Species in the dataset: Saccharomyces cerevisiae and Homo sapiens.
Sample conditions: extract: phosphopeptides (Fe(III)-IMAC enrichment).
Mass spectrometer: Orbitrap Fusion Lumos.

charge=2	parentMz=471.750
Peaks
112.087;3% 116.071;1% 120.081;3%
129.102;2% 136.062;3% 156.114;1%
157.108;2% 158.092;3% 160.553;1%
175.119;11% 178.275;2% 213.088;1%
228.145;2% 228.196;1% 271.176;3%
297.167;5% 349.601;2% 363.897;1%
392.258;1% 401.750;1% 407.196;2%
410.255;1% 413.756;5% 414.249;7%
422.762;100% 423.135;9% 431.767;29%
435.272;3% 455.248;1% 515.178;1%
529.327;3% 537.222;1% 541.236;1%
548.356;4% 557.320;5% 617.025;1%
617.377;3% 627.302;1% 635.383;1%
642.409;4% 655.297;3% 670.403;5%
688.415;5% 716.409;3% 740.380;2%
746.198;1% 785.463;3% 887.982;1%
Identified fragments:
175.12: y1+ +R
435.27: y3+ +FL
548.36: y4+ +L
228.15: b2+ +RA
655.30: b5+ +S[Phospho]LF
157.11: y1-H2O+
158.09: y1-NH3+
271.18: y2-NH3+
617.38: y5-H3PO4+
688.42: y6-H3PO4+
297.17: b3-H3PO4+
410.26: b4-H3PO4+
557.32: b5-H3PO4+
670.40: b6-H3PO4+
627.30: a5+
422.76: p-H3PO4++
541.24: int S[Phospho]LFL
112.09: immonium R-NH3
120.08: immonium F
Proposed sequence: RAS[Phospho]LFLR
Confidence in the match: 99%
Formula: C39H68N13O12P
Intensity explained: 64%